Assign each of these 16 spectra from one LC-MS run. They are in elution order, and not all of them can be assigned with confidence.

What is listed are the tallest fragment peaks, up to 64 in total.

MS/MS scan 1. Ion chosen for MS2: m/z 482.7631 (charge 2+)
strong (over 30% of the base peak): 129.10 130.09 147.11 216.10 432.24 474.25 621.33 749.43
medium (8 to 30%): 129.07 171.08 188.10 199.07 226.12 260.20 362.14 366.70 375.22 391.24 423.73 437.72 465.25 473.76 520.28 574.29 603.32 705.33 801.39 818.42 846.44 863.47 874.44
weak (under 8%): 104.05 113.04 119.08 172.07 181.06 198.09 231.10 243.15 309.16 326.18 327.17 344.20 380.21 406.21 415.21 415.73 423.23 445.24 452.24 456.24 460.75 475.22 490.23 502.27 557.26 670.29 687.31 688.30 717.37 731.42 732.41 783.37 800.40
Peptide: TNKTEMLK 0.99
Intensity explained: 81%
Bonds covered: 7 of 7
Residues the ladder does not order: none
Fragment assignments: [(104.05, "imm M"), (129.10, "y1-H2O"), (130.09, "y1-NH3"), (147.11, "y1"), (188.10, "a2"), (198.09, "b2-H2O"), (199.07, "b2-NH3"), (216.10, "b2"), (231.10, "TE internal"), (243.15, "NK internal"), (260.20, "y2"), (326.18, "b3-H2O"), (327.17, "b3-NH3"), (344.20, "b3"), (362.14, "TEM internal"), (366.70, "y6-NH3(2+)"), (375.22, "y6(2+)"), (391.24, "y3"), (423.23, "y7-H2O(2+)"), (423.73, "y7-NH3(2+)"), (432.24, "y7(2+)"), (445.24, "b4"), (473.76, "parent-H2O(2+)"), (474.25, "parent-NH3(2+)"), (475.22, "TEML internal"), (490.23, "KTEM internal"), (502.27, "y4-H2O"), (520.28, "y4"), (557.26, "b5-NH3"), (574.29, "b5"), (603.32, "y5-H2O"), (621.33, "y5"), (688.30, "b6-NH3"), (705.33, "b6"), (731.42, "y6-H2O"), (749.43, "y6"), (800.40, "b7-H2O"), (801.39, "b7-NH3"), (818.42, "b7"), (846.44, "y7-NH3"), (863.47, "y7")]

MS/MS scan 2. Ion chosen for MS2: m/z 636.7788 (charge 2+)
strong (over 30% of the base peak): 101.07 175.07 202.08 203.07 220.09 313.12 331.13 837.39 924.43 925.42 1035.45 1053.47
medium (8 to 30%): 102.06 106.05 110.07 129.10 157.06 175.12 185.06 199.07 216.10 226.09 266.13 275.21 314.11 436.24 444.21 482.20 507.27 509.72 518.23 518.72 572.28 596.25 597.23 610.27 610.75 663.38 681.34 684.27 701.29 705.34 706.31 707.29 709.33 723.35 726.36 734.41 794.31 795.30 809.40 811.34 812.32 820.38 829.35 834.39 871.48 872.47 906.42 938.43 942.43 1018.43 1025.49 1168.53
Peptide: DSQLQHQSENS 0.99
Intensity explained: 74%
Bonds covered: 9 of 10
Residues the ladder does not order: D1-S2
Fragment assignments: [(101.07, "imm Q"), (102.06, "imm E"), (106.05, "y1"), (110.07, "imm H"), (175.07, "a2"), (185.06, "b2-H2O"), (202.08, "y2-H2O"), (203.07, "b2"), (216.10, "SQ internal"), (220.09, "y2"), (266.13, "QH internal"), (313.12, "b3-H2O"), (314.11, "b3-NH3"), (331.13, "b3"), (444.21, "b4"), (482.20, "HQSE internal"), (507.27, "QLQH internal"), (518.23, "b9-H2O(2+)"), (518.72, "b9-NH3(2+)"), (684.27, "y6-NH3"), (701.29, "y6"), (709.33, "b6"), (809.40, "a7"), (811.34, "y7-H2O"), (812.32, "y7-NH3"), (829.35, "y7"), (837.39, "b7"), (906.42, "b8-H2O"), (924.43, "b8"), (925.42, "y8-NH3"), (942.43, "y8"), (1035.45, "b9-H2O"), (1053.47, "b9")]

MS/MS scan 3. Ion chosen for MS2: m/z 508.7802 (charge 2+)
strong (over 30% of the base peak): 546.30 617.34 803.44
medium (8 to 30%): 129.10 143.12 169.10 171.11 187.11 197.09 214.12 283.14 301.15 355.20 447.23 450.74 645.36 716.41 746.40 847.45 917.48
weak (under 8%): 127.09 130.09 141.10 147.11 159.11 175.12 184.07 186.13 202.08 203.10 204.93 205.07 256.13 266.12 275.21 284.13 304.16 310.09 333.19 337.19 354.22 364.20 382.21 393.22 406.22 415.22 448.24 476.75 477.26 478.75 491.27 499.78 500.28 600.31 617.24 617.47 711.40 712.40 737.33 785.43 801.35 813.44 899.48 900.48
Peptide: VNSVAVNASR 0.99
Intensity explained: 73%
Bonds covered: 8 of 9
Residues the ladder does not order: A8-S9
Fragment assignments: [(143.12, "VA-CO internal"), (159.11, "SV-CO internal"), (169.10, "SV-H2O internal"), (171.11, "VA internal"), (175.12, "y1"), (184.07, "NS-H2O internal"), (186.13, "a2"), (187.11, "SV internal"), (197.09, "b2-NH3"), (202.08, "NS internal"), (214.12, "b2"), (283.14, "b3-H2O"), (284.13, "b3-NH3"), (301.15, "b3"), (333.19, "y3"), (382.21, "b4-H2O"), (393.22, "y8-H2O(2+)"), (447.23, "y4"), (499.78, "parent-H2O(2+)"), (500.28, "parent-H2O(2+) M+1"), (546.30, "y5"), (600.31, "y6-NH3"), (617.34, "y6"), (716.41, "y7"), (785.43, "y8-H2O"), (803.44, "y8"), (899.48, "y9-H2O"), (917.48, "y9")]

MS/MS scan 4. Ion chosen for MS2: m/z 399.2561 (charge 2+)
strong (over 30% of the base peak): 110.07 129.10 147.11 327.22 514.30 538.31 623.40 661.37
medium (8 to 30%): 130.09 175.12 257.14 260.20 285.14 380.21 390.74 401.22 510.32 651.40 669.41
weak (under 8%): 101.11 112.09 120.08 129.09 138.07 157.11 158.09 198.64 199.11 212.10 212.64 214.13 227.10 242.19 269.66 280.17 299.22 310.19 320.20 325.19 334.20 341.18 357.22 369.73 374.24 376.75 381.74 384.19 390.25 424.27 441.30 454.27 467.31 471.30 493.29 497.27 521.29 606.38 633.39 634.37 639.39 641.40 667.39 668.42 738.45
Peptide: RGLPNLK 0.99
Intensity explained: 58%
Bonds covered: 6 of 6
Residues the ladder does not order: none
Fragment assignments: [(101.11, "imm K"), (112.09, "imm R-NH3"), (129.10, "y1-H2O"), (130.09, "y1-NH3"), (147.11, "y1"), (212.10, "PN internal"), (212.64, "b4(2+)"), (214.13, "b2"), (242.19, "y2-H2O"), (260.20, "y2"), (269.66, "b5(2+)"), (299.22, "a3"), (310.19, "b3-NH3"), (325.19, "LPN internal"), (327.22, "b3"), (357.22, "y3-NH3"), (374.24, "y3"), (390.25, "parent-H2O(2+)"), (390.74, "parent-NH3(2+)"), (424.27, "b4"), (454.27, "y4-NH3"), (471.30, "y4"), (510.32, "a5"), (521.29, "b5-NH3"), (538.31, "b5"), (623.40, "a6"), (633.39, "b6-H2O"), (634.37, "b6-NH3"), (641.40, "y6"), (651.40, "b6")]

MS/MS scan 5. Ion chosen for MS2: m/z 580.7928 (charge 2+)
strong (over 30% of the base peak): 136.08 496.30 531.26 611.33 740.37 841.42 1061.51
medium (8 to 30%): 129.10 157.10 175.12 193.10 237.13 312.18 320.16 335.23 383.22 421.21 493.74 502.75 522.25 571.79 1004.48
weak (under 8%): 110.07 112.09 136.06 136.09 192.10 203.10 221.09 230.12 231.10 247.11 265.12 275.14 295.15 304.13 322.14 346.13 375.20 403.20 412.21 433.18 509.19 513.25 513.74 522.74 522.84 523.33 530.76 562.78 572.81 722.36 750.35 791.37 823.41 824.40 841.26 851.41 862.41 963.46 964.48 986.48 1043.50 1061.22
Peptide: VGYTEDLAHR 0.99
Intensity explained: 89%
Bonds covered: 9 of 9
Residues the ladder does not order: none
Fragment assignments: [(110.07, "imm H"), (112.09, "imm R-NH3"), (129.10, "a2"), (136.08, "imm Y"), (157.10, "b2"), (175.12, "y1"), (193.10, "GY-CO internal"), (203.10, "TE-CO internal"), (221.09, "GY internal"), (231.10, "TE internal"), (237.13, "YT-CO internal"), (247.11, "YT-H2O internal"), (265.12, "YT internal"), (295.15, "y2-NH3"), (312.18, "y2"), (320.16, "b3"), (346.13, "TED internal"), (383.22, "y3"), (403.20, "b4-H2O"), (412.21, "y7-H2O(2+)"), (421.21, "b4"), (496.30, "y4"), (502.75, "y8(2+)"), (509.19, "YTED internal"), (522.25, "y9-H2O(2+)"), (522.74, "y9-NH3(2+)"), (531.26, "y9(2+)"), (571.79, "parent-H2O(2+)"), (611.33, "y5"), (722.36, "y6-H2O"), (740.37, "y6"), (823.41, "y7-H2O"), (824.40, "y7-NH3"), (841.42, "y7"), (986.48, "y8-H2O"), (1004.48, "y8"), (1043.50, "y9-H2O"), (1061.51, "y9")]

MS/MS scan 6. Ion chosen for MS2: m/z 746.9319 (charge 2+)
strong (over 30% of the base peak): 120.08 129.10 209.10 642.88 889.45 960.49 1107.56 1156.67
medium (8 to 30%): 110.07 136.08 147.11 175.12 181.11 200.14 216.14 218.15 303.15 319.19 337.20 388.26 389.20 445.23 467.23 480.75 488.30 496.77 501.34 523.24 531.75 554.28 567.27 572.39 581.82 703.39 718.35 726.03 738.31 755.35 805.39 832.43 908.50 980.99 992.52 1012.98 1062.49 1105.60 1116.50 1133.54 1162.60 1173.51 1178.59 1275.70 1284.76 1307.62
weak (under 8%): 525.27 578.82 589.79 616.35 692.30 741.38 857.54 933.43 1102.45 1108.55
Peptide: HAKPSDSVVAIGIAK 0.99
Intensity explained: 44%
Bonds covered: 9 of 14
Residues the ladder does not order: H1-A2, P4-D6, S7-V9
Fragment assignments: [(110.07, "imm H"), (129.10, "y1-H2O"), (147.11, "y1"), (181.11, "a2"), (200.14, "y2-H2O"), (209.10, "b2"), (218.15, "y2"), (319.19, "b3-H2O"), (337.20, "b3"), (388.26, "y4"), (496.77, "b10(2+)"), (501.34, "y5"), (572.39, "y6"), (581.82, "b12(2+)"), (642.88, "y13(2+)"), (805.39, "b8-NH3"), (857.54, "y9"), (992.52, "b10"), (1105.60, "b11"), (1156.67, "y12"), (1284.76, "y13")]
Probable co-eluting peptide: SKTM(+15.99)NNLQEAFAGESQANRK/3 at m/z 747.37, with b2 216.14, y4 488.30, y6 703.39, y7 832.43, y8 889.45, y9 960.49, b9 1062.49, y10 1107.56, b10 1133.54, y11 1178.59

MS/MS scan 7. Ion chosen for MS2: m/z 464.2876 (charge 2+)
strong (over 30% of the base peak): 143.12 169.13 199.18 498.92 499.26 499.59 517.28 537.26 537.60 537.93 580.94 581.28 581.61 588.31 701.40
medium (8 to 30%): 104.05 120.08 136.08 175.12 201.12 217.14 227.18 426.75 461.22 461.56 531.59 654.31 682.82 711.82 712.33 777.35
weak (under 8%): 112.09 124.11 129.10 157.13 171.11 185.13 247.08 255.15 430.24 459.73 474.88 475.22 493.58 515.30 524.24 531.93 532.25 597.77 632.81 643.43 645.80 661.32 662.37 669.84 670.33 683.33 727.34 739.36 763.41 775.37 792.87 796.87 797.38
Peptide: LILASASPR 0.99
Intensity explained: 21%
Bonds covered: 5 of 8
Residues the ladder does not order: A6-P8
Fragment assignments: [(112.09, "imm R-NH3"), (175.12, "y1"), (199.18, "a2"), (227.18, "b2"), (255.15, "y2-NH3"), (430.24, "y4"), (517.28, "y5"), (588.31, "y6"), (701.40, "y7")]

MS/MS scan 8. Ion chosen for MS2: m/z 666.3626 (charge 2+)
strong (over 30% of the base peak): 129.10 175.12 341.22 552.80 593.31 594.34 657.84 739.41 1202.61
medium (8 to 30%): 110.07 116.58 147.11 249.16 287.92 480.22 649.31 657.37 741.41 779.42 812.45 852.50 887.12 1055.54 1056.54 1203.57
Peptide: LNHDIPGPFPPK 0.90
Intensity explained: 56%
Bonds covered: 5 of 11
Residues the ladder does not order: L1-N2, H3-D4, P6-F9
Fragment assignments: [(110.07, "imm H"), (129.10, "y1-H2O"), (147.11, "y1"), (341.22, "y3"), (480.22, "b4"), (552.80, "y10(2+)"), (593.31, "b5"), (657.37, "parent-H2O(2+)"), (657.84, "parent-NH3(2+)"), (739.41, "y7"), (852.50, "y8")]

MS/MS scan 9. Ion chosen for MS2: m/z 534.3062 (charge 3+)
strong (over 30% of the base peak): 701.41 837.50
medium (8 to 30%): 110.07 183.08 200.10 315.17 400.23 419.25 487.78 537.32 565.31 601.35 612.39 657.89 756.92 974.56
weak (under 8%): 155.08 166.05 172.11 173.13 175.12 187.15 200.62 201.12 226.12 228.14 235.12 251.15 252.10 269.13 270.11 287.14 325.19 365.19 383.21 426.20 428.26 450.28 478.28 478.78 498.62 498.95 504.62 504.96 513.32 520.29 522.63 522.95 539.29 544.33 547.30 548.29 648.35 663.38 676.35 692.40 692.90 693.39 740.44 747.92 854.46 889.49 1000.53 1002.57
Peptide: AQSLNLHPQVIPAGR 0.99
Intensity explained: 79%
Bonds covered: 10 of 14
Residues the ladder does not order: A1-Q2, L4-N5, P12-G14
Fragment assignments: [(110.07, "imm H"), (172.11, "a2"), (173.13, "SL-CO internal"), (175.12, "y1"), (183.08, "b2-NH3"), (200.10, "b2"), (200.62, "y4(2+)"), (201.12, "SL internal"), (226.12, "PQ internal"), (228.14, "LN internal"), (235.12, "HP internal"), (251.15, "LH internal"), (269.13, "b3-H2O"), (270.11, "b3-NH3"), (287.14, "b3"), (315.17, "SLN internal"), (325.19, "PQV internal"), (365.19, "NLH internal"), (383.21, "y4-NH3"), (400.23, "y4"), (419.25, "y8(2+)"), (428.26, "SLNL internal"), (478.28, "LNLH internal"), (487.78, "y9(2+)"), (513.32, "y5"), (544.33, "y10(2+)"), (601.35, "b11(2+)"), (612.39, "y6"), (657.89, "y12(2+)"), (692.40, "y13-H2O(2+)"), (692.90, "y13-NH3(2+)"), (701.41, "y13(2+)"), (740.44, "y7"), (756.92, "y14-NH3(2+)"), (837.50, "y8"), (974.56, "y9")]

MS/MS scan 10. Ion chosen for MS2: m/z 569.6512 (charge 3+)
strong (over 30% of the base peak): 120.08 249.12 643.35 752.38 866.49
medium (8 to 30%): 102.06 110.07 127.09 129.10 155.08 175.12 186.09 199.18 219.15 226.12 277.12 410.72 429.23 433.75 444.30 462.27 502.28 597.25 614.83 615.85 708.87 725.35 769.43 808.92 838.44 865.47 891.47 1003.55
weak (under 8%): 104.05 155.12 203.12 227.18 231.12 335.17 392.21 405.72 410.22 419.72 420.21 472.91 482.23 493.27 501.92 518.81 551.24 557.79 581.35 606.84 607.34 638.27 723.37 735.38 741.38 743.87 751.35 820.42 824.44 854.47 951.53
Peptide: VMFVQSENSLVGLKR 0.60
Fragment assignments: [(102.06, "imm E"), (104.05, "imm M"), (120.08, "imm F"), (175.12, "y1"), (203.12, "a2"), (231.12, "b2"), (606.84, "y11-H2O(2+)"), (607.34, "y11-NH3(2+)"), (615.85, "y11(2+)")]

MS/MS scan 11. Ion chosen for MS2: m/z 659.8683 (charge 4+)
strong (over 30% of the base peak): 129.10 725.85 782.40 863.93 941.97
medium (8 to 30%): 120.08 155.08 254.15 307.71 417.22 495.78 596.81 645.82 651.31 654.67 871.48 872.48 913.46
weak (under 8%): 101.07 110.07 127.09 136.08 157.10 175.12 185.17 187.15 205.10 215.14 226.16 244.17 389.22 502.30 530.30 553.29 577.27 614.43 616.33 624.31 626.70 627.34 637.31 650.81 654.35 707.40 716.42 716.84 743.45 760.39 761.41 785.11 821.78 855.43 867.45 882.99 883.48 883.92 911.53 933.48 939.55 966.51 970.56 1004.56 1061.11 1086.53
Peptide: GVQTMIEGPGHVPLHLVQGQIQGIK 0.90
Intensity explained: 13%
Bonds covered: 6 of 24
Residues the ladder does not order: G1-V2, Q3-M5, I6-E7, G8-L16, G19-K25
Fragment assignments: [(101.07, "imm Q"), (110.07, "imm H"), (129.10, "a2"), (157.10, "b2"), (626.70, "y18(3+)"), (707.40, "y20(3+)"), (743.45, "y7"), (871.48, "y8"), (883.48, "b17(2+)"), (939.55, "y18(2+)"), (970.56, "y9")]

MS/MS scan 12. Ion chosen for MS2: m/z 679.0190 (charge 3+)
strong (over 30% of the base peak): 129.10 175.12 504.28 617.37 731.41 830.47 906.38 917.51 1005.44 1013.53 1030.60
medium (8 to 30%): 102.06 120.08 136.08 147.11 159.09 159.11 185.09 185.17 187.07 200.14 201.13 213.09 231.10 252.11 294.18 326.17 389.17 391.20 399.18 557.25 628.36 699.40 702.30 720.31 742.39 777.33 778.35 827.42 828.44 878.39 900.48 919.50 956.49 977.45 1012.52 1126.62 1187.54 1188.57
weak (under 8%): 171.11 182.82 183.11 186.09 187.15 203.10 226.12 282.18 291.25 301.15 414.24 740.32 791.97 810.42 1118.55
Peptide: NHFASYGEVLSVNLITDR 0.99
Intensity explained: 67%
Bonds covered: 14 of 17
Residues the ladder does not order: N1-H2, A4-S5, T16-D17
Fragment assignments: [(102.06, "imm E"), (120.08, "imm F"), (136.08, "imm Y"), (175.12, "y1"), (183.11, "LS-H2O internal"), (187.07, "GE internal"), (201.13, "LS internal"), (252.11, "b2"), (301.15, "SVN internal"), (389.17, "b7(2+)"), (391.20, "y3"), (399.18, "b3"), (414.24, "LSVN internal"), (504.28, "y4"), (557.25, "b5"), (617.37, "y5"), (702.30, "b6-H2O"), (720.31, "b6"), (731.41, "y6"), (777.33, "b7"), (810.42, "y15-NH3(2+)"), (830.47, "y7"), (900.48, "y8-NH3"), (906.38, "b8"), (917.51, "y8"), (977.45, "a9"), (1005.44, "b9"), (1030.60, "y9"), (1118.55, "b10"), (1187.54, "b11-H2O")]

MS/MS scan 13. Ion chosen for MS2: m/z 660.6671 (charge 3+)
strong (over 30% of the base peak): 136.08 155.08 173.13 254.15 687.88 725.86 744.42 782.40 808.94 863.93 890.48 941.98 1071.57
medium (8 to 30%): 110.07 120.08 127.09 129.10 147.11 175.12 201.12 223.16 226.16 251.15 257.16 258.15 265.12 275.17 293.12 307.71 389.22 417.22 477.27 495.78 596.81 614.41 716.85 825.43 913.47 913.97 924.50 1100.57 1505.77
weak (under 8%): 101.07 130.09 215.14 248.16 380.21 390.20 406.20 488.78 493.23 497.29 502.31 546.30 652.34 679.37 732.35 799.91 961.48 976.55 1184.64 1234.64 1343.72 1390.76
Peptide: PGVYLEESDNFDVALRR 0.99
Intensity explained: 45%
Bonds covered: 9 of 16
Residues the ladder does not order: S8-D9, N10-D12, V13-R16
Fragment assignments: [(120.08, "imm F"), (127.09, "a2"), (136.08, "imm Y"), (155.08, "b2"), (175.12, "y1"), (226.16, "a3"), (254.15, "b3"), (307.71, "y5(2+)"), (389.22, "a4"), (406.20, "YLE internal"), (417.22, "b4"), (495.78, "y8(2+)"), (596.81, "y10(2+)"), (614.41, "y5"), (716.85, "y12-H2O(2+)"), (725.86, "y12(2+)"), (782.40, "y13(2+)"), (863.93, "y14(2+)"), (913.47, "y15(2+)"), (913.97, "y15(2+) M+1"), (941.98, "y16(2+)")]

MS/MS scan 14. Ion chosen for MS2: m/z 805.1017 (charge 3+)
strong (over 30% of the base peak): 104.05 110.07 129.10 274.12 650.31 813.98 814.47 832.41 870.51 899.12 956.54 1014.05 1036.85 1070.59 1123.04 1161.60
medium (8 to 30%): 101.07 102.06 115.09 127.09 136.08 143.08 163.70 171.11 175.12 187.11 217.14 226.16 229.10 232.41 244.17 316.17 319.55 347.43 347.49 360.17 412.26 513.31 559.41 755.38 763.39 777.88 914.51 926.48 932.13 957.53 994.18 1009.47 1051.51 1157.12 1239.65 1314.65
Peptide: AAMLDGDLPAFLKGVESGKTPAPK 0.90
Intensity explained: 44%
Bonds covered: 11 of 23
Residues the ladder does not order: G6-D7, P9-K13, G14-V15, E16-K19, P21-A22, P23-K24
Fragment assignments: [(104.05, "imm M"), (115.09, "a2"), (129.10, "y1-H2O"), (143.08, "b2"), (226.16, "y2-H2O"), (244.17, "y2"), (274.12, "b3"), (316.17, "AML internal"), (412.26, "y4"), (513.31, "y5"), (813.98, "y16(2+)"), (870.51, "y17(2+)"), (914.51, "y9"), (956.54, "y19(2+)"), (1014.05, "y20(2+)"), (1070.59, "y11")]

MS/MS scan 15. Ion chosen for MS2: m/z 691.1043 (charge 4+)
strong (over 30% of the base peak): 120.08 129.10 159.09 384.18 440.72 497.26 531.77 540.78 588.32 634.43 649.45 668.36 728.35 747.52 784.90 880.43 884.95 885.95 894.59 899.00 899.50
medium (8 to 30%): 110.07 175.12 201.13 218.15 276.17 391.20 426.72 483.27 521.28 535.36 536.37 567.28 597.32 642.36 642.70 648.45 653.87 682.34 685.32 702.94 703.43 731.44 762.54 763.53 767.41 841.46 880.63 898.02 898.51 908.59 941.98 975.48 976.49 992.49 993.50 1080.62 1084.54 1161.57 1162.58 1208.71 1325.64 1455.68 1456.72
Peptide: HDRTGAELLSLISDDENKVFGAAFR 0.90
Intensity explained: 46%
Bonds covered: 10 of 24
Residues the ladder does not order: H1-E7, S13-K18, G21-F24
Fragment assignments: [(110.07, "imm H"), (120.08, "imm F"), (175.12, "y1"), (201.13, "LS internal"), (384.18, "b7(2+)"), (440.72, "b8(2+)"), (497.26, "b9(2+)"), (521.28, "y5"), (531.77, "b10-H2O(2+)"), (540.78, "b10(2+)"), (588.32, "b11-H2O(2+)"), (597.32, "b11(2+)"), (653.87, "b12(2+)"), (668.36, "y6"), (728.35, "y13(2+)"), (767.41, "y7"), (784.90, "y14(2+)"), (880.43, "b8"), (884.95, "y16(2+)"), (976.49, "b9-NH3"), (993.50, "b9"), (1455.68, "y13")]

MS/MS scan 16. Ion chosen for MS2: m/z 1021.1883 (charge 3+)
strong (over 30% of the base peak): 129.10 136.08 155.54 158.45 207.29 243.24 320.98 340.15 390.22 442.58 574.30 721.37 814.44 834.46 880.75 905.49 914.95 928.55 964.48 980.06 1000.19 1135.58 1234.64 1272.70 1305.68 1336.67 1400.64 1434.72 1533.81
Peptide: ETTTM(+15.99)IHGAEELAKVEAVTEALFGGGDLR 0.90
Intensity explained: 39%
Bonds covered: 9 of 28
Residues the ladder does not order: E1-A13, T19-E20, A21-L22, G24-R29
Fragment assignments: [(574.30, "y6"), (721.37, "y7"), (905.49, "y9"), (1135.58, "y11"), (1234.64, "y12"), (1305.68, "y13"), (1400.64, "b13"), (1434.72, "y14"), (1533.81, "y15")]

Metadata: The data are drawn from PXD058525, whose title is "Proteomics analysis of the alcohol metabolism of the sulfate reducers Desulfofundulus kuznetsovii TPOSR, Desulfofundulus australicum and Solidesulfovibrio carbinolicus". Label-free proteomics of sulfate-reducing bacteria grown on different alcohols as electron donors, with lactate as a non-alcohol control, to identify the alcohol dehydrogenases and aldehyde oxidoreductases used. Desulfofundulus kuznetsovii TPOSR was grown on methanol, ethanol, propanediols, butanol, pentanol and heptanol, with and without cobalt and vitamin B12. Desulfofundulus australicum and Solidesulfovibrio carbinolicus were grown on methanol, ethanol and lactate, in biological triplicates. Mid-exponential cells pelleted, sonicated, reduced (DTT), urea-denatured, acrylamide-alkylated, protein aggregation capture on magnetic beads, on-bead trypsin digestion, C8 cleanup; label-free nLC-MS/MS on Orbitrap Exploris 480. Experimental condition: material: cells; genotype: wild type; treatment: electron donor: ethanol; dose: 20 mM; medium: sulfate basal medium with cobalt and vitamin B12; time: mid-exponential phase. The protein sample was treated with trypsin for digestion. The fragmentation method was HCD, and the measurements were made on Orbitrap Exploris 480.